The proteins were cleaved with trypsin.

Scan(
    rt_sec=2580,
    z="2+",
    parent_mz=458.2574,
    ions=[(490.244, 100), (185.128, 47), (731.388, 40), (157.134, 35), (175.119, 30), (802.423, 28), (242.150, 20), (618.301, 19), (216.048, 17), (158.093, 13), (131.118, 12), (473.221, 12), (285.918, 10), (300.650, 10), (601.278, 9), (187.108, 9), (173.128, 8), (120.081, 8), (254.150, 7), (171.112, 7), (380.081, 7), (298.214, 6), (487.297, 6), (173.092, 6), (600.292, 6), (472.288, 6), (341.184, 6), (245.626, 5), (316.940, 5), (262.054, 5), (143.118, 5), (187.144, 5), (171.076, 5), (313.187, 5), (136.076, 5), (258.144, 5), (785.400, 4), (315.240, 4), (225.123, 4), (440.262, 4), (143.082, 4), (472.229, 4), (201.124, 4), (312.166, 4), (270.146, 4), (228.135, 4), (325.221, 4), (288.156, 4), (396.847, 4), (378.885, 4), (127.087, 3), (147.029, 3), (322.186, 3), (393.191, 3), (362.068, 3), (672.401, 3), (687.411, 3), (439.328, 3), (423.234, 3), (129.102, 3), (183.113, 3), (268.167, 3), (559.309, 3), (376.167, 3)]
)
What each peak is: y1 at 175.12, y3 at 393.19, y4 at 490.24, y4^2 at 245.63, y5 at 618.30, y6 at 731.39, y7 at 802.42, b2 at 185.13, b3 at 298.21, y1-NH3 at 158.09, y3-NH3 at 376.17, y4-H2O at 472.23, y4-NH3 at 473.22, y5-H2O at 600.29, y5-NH3 at 601.28, y5-H2O^2 at 300.65, y7-NH3 at 785.40, a2 at 157.13, internal LQ at 242.15, internal ALQ at 313.19
Top candidate: IALQPSMR (firm)
Modifications: none | Theoretical neutral mass: 914.5008 Da | Share of listed intensity explained: 64% | Bond coverage: 6 of 7 | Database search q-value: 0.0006 | From protein: Outer dynein arm heavy chain beta (PTSG_09910, F2UNH5) | Position in protein: 2369-2376 | Organism: Salpingoeca rosetta